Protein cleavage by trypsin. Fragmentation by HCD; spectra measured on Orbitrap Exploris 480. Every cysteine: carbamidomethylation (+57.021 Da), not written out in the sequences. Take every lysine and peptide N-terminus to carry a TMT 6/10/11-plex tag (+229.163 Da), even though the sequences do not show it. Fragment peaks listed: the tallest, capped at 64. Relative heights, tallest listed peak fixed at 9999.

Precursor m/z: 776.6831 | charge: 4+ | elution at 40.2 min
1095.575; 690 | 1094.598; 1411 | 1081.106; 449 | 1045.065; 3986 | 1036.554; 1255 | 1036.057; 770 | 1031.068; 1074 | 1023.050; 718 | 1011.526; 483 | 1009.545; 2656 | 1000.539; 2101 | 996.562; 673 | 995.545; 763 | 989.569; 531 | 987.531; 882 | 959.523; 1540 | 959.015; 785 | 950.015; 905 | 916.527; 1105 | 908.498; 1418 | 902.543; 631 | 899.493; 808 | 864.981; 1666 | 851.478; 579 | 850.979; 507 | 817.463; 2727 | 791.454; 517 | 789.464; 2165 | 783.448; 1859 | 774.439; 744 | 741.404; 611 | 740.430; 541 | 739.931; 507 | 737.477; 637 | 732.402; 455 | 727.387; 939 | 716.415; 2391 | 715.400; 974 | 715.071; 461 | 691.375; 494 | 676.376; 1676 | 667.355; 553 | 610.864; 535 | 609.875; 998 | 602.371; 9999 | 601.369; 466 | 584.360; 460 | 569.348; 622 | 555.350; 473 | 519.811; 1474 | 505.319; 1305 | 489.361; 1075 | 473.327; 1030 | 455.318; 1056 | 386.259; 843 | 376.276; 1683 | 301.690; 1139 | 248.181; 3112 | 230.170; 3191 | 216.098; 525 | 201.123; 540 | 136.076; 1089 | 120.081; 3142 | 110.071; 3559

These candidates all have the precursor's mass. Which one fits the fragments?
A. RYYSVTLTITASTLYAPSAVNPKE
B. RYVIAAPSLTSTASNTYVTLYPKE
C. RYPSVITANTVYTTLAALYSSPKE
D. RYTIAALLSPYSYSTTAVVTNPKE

Choose D, RYTIAALLSPYSYSTTAVVTNPKE.

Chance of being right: 0.99
Assigned peaks:
136.08  Y immonium
201.12  internal-LS
216.10  internal-TN
230.17  tag ion
301.69  y3 2+
455.32  internal-PK
505.32  y2
584.36  y3-H2O
602.37  y3
609.88  b9 2+
716.42  y4
739.93  b11 2+
740.43  b11 2+ isotope
774.44  b12-H2O 2+
783.45  b12 2+
817.46  y5
864.98  b13 2+
908.50  b14 2+
916.53  y6
950.02  b15-H2O 2+
959.02  b15 2+
959.52  b15 2+ isotope
1000.54  b16-H2O 2+
1009.55  b16 2+
1036.06  b17-H2O 2+
1036.55  b17-NH3 2+
1045.07  b17 2+
1094.60  b18 2+